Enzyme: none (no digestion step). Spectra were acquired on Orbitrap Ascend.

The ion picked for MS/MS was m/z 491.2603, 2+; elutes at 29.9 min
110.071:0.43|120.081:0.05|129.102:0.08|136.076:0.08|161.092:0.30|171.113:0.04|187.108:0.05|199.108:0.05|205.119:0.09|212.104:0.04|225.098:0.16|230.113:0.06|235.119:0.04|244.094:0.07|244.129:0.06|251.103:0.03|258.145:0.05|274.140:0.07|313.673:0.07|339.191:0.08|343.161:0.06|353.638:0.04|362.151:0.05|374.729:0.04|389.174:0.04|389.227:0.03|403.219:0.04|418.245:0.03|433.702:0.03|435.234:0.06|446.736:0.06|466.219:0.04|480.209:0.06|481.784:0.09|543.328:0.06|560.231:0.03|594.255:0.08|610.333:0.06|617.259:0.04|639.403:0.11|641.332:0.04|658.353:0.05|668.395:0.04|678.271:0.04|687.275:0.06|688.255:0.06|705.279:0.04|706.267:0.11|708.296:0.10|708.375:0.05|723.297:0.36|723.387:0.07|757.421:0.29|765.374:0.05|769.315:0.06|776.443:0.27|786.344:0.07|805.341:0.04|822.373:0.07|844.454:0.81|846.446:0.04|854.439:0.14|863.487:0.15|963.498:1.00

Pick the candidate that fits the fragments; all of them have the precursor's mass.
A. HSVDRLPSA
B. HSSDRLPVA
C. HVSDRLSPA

Answer: A

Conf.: 0.99
Assignments: {"110.07": "H immonium", "225.10": "b2", "274.14": "y3", "403.22": "b7++", "446.74": "b8++", "543.33": "y5", "641.33": "y6-NH3", "658.35": "y6", "708.38": "b6", "757.42": "y7", "844.45": "y8"}